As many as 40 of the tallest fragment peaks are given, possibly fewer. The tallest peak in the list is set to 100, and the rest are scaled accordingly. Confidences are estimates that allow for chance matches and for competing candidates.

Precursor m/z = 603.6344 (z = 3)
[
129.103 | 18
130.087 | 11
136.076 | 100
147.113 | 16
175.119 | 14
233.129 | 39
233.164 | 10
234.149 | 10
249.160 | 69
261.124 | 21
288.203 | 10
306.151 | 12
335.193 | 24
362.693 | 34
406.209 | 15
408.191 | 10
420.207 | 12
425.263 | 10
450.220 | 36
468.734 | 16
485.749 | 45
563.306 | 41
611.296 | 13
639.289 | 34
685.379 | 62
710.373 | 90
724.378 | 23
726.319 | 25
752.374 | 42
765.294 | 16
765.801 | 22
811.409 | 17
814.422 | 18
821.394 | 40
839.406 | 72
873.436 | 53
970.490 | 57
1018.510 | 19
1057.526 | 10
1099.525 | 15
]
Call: FDRGYISPYFIN(deam)TSK
Confidence in the match: almost certain
Modifications: deamidation on N12; Molecular formula: C85H121N19O25; Calculated mass: 1807.8781 Da; Precursor mass error: +1.8 ppm; Cleavages seen: 10 of 14; Source protein: 60 kDa heat shock protein, mitochondrial (Hspd1, P63038); Location: 219-233; Order not shown by the fragments: F1-Y5
What each peak is:
y1-H2O	129.103
y1-NH3	130.087
Y immonium	136.076
y1	147.113
int. PY-CO	233.129
y2	234.149
int. PY	261.124
y3	335.193
int. PYF	408.191
b7++	420.207
y4	450.220
b8++	468.734
y8++	485.749
y5	563.306
a5	611.296
b5	639.289
y6	710.373
a6	724.378
b6	752.374
a7	811.409
b7-H2O	821.394
b7	839.406
y7	873.436
y8	970.490
y9	1057.526
b9	1099.525

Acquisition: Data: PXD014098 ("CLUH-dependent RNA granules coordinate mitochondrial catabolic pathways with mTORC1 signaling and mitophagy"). The biological material was derived from Mus musculus. Proteins extracted in 4% SDS, acetone precipitated, reduced/alkylated, LysC/trypsin digested, SDB-RPS StageTip desalted; Easy nLC 1000 with 50 cm C18 column, 240 min gradient, Q Exactive Plus DDA top10 HCD; MaxQuant LFQ. Conditions of this sample: material: primary hepatocytes; genotype: liver-specific Cluh knockout. enzyme=trypsin. The experiment used HCD for fragmentation.